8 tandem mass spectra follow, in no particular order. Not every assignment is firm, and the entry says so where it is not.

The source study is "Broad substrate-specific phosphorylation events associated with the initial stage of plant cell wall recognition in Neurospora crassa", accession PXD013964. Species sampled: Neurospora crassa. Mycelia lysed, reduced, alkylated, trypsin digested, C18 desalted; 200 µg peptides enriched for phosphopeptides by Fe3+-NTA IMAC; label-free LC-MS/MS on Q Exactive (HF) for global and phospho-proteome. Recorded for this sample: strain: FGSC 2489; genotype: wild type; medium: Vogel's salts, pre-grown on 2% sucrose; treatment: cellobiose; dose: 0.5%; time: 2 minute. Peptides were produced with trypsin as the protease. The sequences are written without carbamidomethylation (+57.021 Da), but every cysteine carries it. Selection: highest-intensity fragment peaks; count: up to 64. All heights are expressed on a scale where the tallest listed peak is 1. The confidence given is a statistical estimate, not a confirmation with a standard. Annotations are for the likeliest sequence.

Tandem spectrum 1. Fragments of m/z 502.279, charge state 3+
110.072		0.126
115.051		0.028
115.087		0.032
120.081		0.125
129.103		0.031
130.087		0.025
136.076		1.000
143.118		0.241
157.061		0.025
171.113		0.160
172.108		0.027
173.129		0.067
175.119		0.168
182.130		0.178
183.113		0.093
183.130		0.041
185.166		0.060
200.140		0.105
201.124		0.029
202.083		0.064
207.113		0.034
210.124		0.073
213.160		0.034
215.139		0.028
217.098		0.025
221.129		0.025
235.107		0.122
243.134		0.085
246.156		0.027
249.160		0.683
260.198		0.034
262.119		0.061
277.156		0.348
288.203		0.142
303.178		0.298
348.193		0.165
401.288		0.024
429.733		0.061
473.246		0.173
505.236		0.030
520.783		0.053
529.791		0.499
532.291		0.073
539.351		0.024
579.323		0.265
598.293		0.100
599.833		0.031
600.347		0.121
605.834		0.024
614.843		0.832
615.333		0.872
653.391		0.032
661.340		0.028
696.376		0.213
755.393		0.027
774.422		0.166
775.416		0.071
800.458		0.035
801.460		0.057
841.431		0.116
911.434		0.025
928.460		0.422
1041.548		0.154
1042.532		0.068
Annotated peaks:
246.156: y2
429.733: y8++
473.246: y9++
529.791: y10++
579.323: y11++
614.843: y12++
696.376: y13++
277.156: b2
348.193: b3
172.108: y1-NH3
598.293: y6-NH3
841.431: y8-NH3
928.460: y9-NH3
1041.548: y10-NH3
520.783: y10-H2O++
605.834: y12-H2O++
249.160: a2
143.118: AV-CO internal
171.113: AV internal
173.129: IS-CO internal
183.113: IS-H2O internal
185.166: VI-CO internal
201.124: IS internal
207.113: YA-CO internal
213.160: VI internal
235.107: YA internal
136.076: immonium Y
Peptide: LYAVISSRPGQSGR[Methyl]
ID confidence: more likely than not
Also possible: none in contention

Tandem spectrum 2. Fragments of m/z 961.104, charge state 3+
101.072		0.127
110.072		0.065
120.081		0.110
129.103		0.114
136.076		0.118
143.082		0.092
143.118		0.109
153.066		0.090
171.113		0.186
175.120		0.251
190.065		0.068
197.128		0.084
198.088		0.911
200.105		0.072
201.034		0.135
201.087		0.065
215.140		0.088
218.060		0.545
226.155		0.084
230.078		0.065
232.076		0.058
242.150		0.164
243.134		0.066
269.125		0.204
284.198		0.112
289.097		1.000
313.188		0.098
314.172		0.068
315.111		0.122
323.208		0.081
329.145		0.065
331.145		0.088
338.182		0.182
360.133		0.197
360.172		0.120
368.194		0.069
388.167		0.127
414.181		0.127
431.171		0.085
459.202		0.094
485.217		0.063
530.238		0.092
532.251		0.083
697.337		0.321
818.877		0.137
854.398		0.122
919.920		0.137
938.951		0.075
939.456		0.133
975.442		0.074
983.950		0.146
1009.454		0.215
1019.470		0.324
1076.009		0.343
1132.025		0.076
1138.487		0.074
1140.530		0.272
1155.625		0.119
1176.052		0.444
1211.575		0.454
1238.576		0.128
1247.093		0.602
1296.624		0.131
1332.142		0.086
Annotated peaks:
175.120: y1
532.251: y5
1009.454: y9
1138.487: y10
697.337: y12++
818.877: y15++
854.398: y16++
919.920: y17++
983.950: y18++
1019.470: y19++
1076.009: y20++
1140.530: y21++
1176.052: y22++
1211.575: y23++
1247.093: y24++
1296.624: y25++
1332.142: y26++
218.060: b2
289.097: b3
388.167: b4
459.202: b5
530.238: b6
975.442: y18-NH3++
1132.025: y21-NH3++
1238.576: y24-NH3++
190.065: a2
360.172: a4
143.082: AA internal
143.118: AV-CO internal
171.113: AV internal
200.105: AQ internal
201.087: AE internal
215.140: EL-CO internal
232.076: CA internal
242.150: AVA internal
243.134: EL internal
313.188: LAQ internal
314.172: AEL internal
331.145: CAV internal
101.072: immonium Q
120.081: immonium F
Peptide: GCAVAAAELAQMAGADRVEGCLFGNGER picked at isotope +1
ID confidence: almost certain
Also possible: none in contention
Mods: only the fixed ones
Order not shown by the fragments: G1-C2, G14-D16, R17-V18, G20-F23, G24-E27

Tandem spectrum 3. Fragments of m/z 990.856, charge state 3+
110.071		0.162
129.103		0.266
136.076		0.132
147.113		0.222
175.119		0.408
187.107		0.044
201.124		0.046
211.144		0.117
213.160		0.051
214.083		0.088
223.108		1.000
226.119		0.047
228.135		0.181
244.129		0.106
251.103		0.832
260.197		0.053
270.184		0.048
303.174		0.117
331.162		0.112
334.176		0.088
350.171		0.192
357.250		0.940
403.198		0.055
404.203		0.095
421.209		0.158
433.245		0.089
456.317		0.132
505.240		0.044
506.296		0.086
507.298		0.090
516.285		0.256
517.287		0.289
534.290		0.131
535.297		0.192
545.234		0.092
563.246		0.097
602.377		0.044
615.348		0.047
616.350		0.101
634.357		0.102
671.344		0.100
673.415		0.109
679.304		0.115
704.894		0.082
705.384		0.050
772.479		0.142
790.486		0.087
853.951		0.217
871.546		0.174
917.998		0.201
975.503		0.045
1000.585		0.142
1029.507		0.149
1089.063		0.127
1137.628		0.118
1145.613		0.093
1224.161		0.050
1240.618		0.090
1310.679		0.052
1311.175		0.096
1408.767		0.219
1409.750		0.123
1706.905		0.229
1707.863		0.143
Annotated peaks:
175.119: y1
602.377: y4
673.415: y5
772.479: y6
871.546: y7
1000.585: y8
1408.767: y12
704.894: y12++
1706.905: y15
853.951: y15++
917.998: y16++
975.503: y17++
1089.063: y19++
1145.613: y20++
1310.679: y24++
251.103: b2
350.171: b3
563.246: b6-H2O
223.108: a2
187.107: VS internal
213.160: VI internal
228.135: IN internal
244.129: DK internal
331.162: VSSG internal
110.071: immonium H
136.076: immonium Y
1311.175: y24++ isotope
Peptide: SYVSSGVINLDKPSNPSSHEVVAWIKR picked at isotope +1
ID confidence: almost certain
Also possible: none in contention
Mods: none
Order not shown by the fragments: S1-Y2, S4-V7, N9-L10, P13-N15, P16-H19, W24-K26

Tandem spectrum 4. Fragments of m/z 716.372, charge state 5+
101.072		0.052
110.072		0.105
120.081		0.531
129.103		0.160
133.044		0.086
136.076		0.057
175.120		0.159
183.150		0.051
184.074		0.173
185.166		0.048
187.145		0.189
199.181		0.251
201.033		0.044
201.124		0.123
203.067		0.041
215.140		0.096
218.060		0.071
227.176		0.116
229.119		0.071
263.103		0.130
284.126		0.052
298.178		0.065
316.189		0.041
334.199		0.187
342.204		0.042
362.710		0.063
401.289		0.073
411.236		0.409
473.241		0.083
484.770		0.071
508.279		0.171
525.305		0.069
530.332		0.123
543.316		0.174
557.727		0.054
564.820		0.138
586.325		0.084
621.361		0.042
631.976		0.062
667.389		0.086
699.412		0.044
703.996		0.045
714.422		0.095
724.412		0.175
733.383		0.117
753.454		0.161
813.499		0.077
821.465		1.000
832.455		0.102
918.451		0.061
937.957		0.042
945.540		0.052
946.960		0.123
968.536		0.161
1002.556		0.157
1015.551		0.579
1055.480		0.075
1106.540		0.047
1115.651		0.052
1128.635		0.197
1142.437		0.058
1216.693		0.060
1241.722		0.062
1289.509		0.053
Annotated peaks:
175.120: y1
401.289: y3
530.332: y4
667.389: y5
334.199: y5++
724.412: y6
362.710: y6++
821.465: y7
411.236: y7++
968.536: y8
484.770: y8++
918.451: y16++
946.960: y17++
1055.480: y19++
703.996: y19+++
203.067: b2
543.316: b5
753.454: b7
1015.551: b9
508.279: b9++
1128.635: b10
564.820: b10++
1241.722: b11
621.361: b11++
937.957: y17-H2O++
284.126: b3-H2O
525.305: b5-H2O
199.181: LL-CO internal
201.124: SL internal
218.060: GC internal
227.176: LL internal
229.119: DL internal
263.103: FD internal
342.204: DLL internal
473.241: PIFD internal
586.325: PIFDL internal
699.412: PIFDLL internal
110.072: immonium H
120.081: immonium F
133.044: immonium C(cam)
Peptide: DSVKLPIFDLLLLGCGPDGHTCSLFPGHELLR picked at isotope +1
ID confidence: almost certain
Also possible: none in contention
Mods: only the fixed ones
Order not shown by the fragments: D1-S2, V3-L5, P6-I7, F8-D9, G14-C15, P17-L24

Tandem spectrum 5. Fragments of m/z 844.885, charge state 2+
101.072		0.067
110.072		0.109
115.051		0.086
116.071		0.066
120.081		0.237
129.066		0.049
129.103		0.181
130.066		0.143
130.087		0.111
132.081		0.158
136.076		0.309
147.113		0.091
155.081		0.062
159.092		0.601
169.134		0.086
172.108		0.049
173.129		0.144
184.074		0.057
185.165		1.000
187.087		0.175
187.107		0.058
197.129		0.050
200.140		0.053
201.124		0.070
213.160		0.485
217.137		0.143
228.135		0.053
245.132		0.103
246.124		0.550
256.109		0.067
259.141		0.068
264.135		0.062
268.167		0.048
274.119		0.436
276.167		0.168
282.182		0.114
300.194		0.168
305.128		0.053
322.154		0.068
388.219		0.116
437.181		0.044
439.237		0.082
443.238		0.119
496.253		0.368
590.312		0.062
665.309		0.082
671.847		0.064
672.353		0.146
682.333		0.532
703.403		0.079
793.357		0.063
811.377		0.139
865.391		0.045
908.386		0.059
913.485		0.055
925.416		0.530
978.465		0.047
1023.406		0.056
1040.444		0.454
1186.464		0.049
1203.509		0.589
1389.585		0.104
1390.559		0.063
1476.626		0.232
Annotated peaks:
276.167: y2
439.237: y3
496.253: y4
682.333: y5
811.377: y6
925.416: y7
1040.444: y8
1203.509: y9
1389.585: y10
1476.626: y11
213.160: b2
300.194: b3
172.108: y1-NH3
259.141: y2-NH3
665.309: y5-NH3
793.357: y6-H2O
908.386: y7-NH3
282.182: b3-H2O
185.165: a2
187.107: VS internal
246.124: SW-CO internal
256.109: SW-H2O internal
274.119: SW internal
437.181: SWY internal
136.076: immonium Y
159.092: immonium W
Peptide: LVSWYDNEWGYSR[Methyl]
ID confidence: highly likely
Also possible: none in contention
Mods: methylation on R13
Order not shown by the fragments: L1-V2, S12-R13

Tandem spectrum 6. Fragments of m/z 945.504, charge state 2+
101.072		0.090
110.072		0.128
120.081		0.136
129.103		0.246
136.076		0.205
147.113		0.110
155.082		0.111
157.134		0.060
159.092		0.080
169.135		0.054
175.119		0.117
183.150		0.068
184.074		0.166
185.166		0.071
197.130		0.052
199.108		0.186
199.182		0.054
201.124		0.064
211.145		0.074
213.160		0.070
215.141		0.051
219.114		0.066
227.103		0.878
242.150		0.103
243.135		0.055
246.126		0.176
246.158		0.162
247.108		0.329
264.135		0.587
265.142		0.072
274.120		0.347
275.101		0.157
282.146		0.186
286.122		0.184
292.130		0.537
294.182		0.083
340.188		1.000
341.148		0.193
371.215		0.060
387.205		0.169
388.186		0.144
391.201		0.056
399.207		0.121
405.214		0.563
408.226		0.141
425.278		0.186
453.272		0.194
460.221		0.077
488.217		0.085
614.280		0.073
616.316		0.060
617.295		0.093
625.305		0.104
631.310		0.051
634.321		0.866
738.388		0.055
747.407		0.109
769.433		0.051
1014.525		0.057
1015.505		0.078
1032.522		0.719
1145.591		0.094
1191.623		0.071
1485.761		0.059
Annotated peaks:
147.113: y1
294.182: y2
408.226: y3
634.321: y5
747.407: y6
1032.522: y9
292.130: b2
405.214: b3
631.310: b5
129.103: y1-H2O
391.201: y3-NH3
616.316: y5-H2O
617.295: y5-NH3
274.120: b2-H2O
275.101: b2-NH3
387.205: b3-H2O
388.186: b3-NH3
614.280: b5-NH3
101.072: a1
264.135: a2
155.082: PG internal
183.150: LP-CO internal
199.108: PE-CO internal
211.145: LP internal
215.141: EL-CO internal
227.103: PE internal
243.135: EL internal
286.122: PGM internal
340.188: LPE internal
341.148: PEN internal
399.207: IPGM internal
453.272: LPEL internal
488.217: PENF internal
625.305: PGMLPE internal
120.081: immonium F
136.076: immonium Y
Peptide: QYLPELIPGMLPENFK picked at isotope +1
ID confidence: almost certain
Also possible: none in contention
Mods: none
Order not shown by the fragments: Q1-Y2, P4-E5, P8-M10, P12-E13

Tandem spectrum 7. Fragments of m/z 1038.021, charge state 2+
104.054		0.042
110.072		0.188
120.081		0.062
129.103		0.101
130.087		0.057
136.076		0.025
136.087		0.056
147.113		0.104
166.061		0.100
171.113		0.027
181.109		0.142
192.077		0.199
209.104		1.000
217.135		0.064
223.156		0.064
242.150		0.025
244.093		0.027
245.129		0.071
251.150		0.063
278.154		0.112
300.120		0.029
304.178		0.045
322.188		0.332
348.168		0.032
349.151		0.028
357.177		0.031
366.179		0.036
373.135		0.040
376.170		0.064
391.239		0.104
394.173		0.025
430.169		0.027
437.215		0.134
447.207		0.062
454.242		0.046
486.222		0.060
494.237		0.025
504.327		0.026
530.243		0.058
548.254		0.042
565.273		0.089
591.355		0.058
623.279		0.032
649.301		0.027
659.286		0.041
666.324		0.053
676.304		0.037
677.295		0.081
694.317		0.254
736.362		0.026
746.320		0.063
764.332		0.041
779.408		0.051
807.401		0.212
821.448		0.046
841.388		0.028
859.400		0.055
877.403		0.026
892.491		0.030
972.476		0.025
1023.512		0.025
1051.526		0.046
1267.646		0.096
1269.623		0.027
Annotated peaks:
147.113: y1
278.154: y2
391.239: y3
504.327: y4
591.355: y5
821.448: y7
892.491: y8
1267.646: y11
209.104: b2
322.188: b3
437.215: b4
565.273: b5
694.317: b6
807.401: b7
1051.526: b9
129.103: y1-H2O
130.087: y1-NH3
304.178: b3-H2O
676.304: b6-H2O
677.295: b6-NH3
181.109: a2
666.324: a6
779.408: a7
217.135: PF-CO internal
223.156: HI-CO internal
244.093: DQ internal
245.129: PF internal
251.150: HI internal
357.177: IDQ internal
366.179: HID internal
373.135: DQE internal
376.170: PFM internal
447.207: PFMA internal
486.222: IDQE internal
494.237: HIDQ internal
548.254: PFMAT internal
104.054: immonium M
110.072: immonium H
120.081: immonium F
Peptide: AHIDQELPFMATESILMK picked at isotope +1
ID confidence: almost certain
Also possible: none in contention
Mods: none
Order not shown by the fragments: A1-H2, P8-F9, T12-E13

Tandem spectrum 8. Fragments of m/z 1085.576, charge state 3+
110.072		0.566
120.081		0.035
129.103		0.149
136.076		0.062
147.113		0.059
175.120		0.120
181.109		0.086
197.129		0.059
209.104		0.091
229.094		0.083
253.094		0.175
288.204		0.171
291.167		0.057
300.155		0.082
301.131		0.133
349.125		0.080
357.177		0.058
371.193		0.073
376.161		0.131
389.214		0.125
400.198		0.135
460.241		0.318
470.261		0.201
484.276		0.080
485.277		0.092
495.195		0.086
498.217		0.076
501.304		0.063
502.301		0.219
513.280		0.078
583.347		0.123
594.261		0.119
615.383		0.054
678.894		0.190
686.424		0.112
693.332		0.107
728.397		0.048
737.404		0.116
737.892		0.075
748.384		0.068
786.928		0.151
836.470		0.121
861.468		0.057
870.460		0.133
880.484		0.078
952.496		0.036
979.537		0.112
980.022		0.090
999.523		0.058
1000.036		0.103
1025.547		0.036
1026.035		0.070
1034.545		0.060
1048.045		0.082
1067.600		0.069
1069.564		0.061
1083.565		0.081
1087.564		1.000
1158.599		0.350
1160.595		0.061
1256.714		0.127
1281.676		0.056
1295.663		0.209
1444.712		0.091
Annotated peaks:
175.120: y1
288.204: y2
748.384: y6
861.468: y7
1087.564: y9
1158.599: y10
1295.663: y11
253.094: b2
495.195: b5
594.261: b6
693.332: b7
737.404: b14++
786.928: b15++
836.470: b16++
979.537: b19++
1048.045: b20++
1083.565: b21++
1069.564: y9-H2O
349.125: b3-H2O
728.397: b14-H2O++
181.109: HA-CO internal
197.129: VP internal
209.104: HA internal
110.072: immonium H
Peptide: HDNGAVVPLRVDTVVVSAQHAPEITTEELR picked at isotope +2
ID confidence: highly likely
Also possible: none in contention
Mods: none
Order not shown by the fragments: H1-D2, N3-A5, P8-V14, S17-Q19, P22-E23, T25-E28